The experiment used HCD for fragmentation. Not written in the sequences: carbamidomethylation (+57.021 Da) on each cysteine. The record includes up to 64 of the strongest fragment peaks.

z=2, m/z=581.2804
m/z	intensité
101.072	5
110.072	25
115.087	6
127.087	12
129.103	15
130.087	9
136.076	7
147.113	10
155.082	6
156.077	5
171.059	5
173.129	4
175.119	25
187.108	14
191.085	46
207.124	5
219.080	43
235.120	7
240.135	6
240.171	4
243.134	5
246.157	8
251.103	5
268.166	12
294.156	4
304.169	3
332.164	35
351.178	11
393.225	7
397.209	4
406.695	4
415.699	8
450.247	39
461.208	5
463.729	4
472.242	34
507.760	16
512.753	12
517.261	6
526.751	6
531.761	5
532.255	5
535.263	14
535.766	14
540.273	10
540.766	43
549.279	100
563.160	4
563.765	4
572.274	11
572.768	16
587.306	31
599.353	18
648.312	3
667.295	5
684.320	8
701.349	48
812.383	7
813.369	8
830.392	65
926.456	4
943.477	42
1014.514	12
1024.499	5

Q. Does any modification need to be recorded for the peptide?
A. Yes. To be listed: oxidation on M1.

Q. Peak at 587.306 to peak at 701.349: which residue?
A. That is a gap of 114.043, so it matches asparagine (N) (residue mass 114.043).

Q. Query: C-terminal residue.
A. Arginine [R].

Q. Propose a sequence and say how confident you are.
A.
1) M(ox)ALENHGFAR [99%]

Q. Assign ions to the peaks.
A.
175.119 y1
246.157 y2
393.225 y3
450.247 y4
587.306 y5
294.156 y5^2+
701.349 y6
351.178 y6^2+
830.392 y7
415.699 y7^2+
943.477 y8
472.242 y8^2+
1014.514 y9
507.760 y9^2+
219.080 b2
332.164 b3
461.208 b4
684.320 y6-NH3
812.383 y7-H2O
813.369 y7-NH3
406.695 y7-H2O^2+
926.456 y8-NH3
463.729 y8-NH3^2+
155.082 b2-CH4SO
268.166 b3-CH4SO
397.209 b4-CH4SO
648.312 b6-CH4SO
191.085 a2
304.169 a3
549.279 precursor-CH4SO^2+
572.274 precursor-H2O^2+
572.768 precursor-NH3^2+
243.134 int(LE)
110.072 imm. H